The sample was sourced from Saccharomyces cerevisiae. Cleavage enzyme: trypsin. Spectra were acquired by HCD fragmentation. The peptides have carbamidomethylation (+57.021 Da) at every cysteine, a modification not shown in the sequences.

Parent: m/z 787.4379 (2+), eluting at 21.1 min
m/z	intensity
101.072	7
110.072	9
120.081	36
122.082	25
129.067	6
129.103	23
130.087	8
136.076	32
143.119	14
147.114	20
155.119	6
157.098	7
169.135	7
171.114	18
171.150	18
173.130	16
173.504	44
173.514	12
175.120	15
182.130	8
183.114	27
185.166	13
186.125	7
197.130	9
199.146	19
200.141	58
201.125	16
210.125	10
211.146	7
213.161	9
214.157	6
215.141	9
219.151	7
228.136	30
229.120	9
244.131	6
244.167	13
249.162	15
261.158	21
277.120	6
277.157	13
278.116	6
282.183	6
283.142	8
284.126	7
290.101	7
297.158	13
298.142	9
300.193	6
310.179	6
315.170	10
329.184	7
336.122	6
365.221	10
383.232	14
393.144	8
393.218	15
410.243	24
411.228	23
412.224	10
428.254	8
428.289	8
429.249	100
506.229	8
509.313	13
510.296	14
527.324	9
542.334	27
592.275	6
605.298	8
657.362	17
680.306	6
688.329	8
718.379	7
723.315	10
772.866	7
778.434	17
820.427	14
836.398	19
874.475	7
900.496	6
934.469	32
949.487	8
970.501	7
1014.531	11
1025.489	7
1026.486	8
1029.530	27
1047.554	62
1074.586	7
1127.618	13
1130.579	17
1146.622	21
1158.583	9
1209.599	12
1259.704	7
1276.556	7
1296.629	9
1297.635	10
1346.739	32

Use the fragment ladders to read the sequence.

The precursor, m/z 787.4379 with charge state 2+, has neutral mass 1572.861 Da.

y-ion ladder, read starting at the C-terminus, from H2O plus a proton (19.018):
y1 147.114: +128.096 = K
y2 261.158: +114.044 = N
y4 429.249: +168.091 = a gap that could be A + P
y5 542.334: +113.085 = L/I
y6 657.362: +115.028 = D
y7 820.427: +163.065 = Y
y8 934.469: +114.042 = N
y9 1047.554: +113.085 = L/I
y10 1146.622: +99.068 = V
y11 1259.704: +113.082 = L/I
y12 1346.739: +87.035 = S
What is left from the last y ion to MH+: 227.13 = a gap that could be A + R, or L/I + N, or Q + V

b series, reading in from the N-terminus, initial value a proton (1.007):
b2 228.136: +227.129 = a gap that could be A + R, or L/I + N, or Q + V
b3 315.170: +87.034 = S
b4 428.254: +113.084 = L/I
b5 527.324: +99.070 = V

Partial sequence: [227.129 Da]SLVLNYDL[168.091 Da]NK. L stands for leucine or isoleucine, which have the same mass.

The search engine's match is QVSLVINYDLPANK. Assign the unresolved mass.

227.129: QV, 227.127 by calculation
168.091: PA, 168.090 by calculation
Its calculated mass is 1572.851 Da, and the precursor gives 1572.861.

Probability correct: 99%
Labelled peaks: 147.114 (y1), 261.158 (y2), 429.249 (y4), 542.334 (y5), 657.362 (y6), 820.427 (y7), 934.469 (y8), 1047.554 (y9), 1146.622 (y10), 1259.704 (y11), 1346.739 (y12), 228.136 (b2), 315.170 (b3), 428.254 (b4), 527.324 (b5), 129.103 (y1-H2O), 130.087 (y1-NH3), 244.131 (y2-NH3), 412.224 (y4-NH3), 210.125 (b2-H2O), 297.158 (b3-H2O), 298.142 (b3-NH3), 410.243 (b4-H2O), 411.228 (b4-NH3), 509.313 (b5-H2O), 510.296 (b5-NH3), 900.496 (b8-NH3), 1014.531 (b9-H2O), 1127.618 (b10-H2O), 101.072 (a1), 200.141 (a2), 778.434 (precursor-H2O²⁺), 173.130 (int. SL-CO), 183.114 (int. SL-H2O), 185.166 (int. LV-CO), 201.125 (int. SL), 211.146 (int. LP), 213.161 (int. LV), 229.120 (int. DL), 278.116 (int. NY), 282.183 (int. LPA), 283.142 (int. PAN), 300.193 (int. VSL), 393.144 (int. NYD), 506.229 (int. INYD), 136.076 (Y immonium)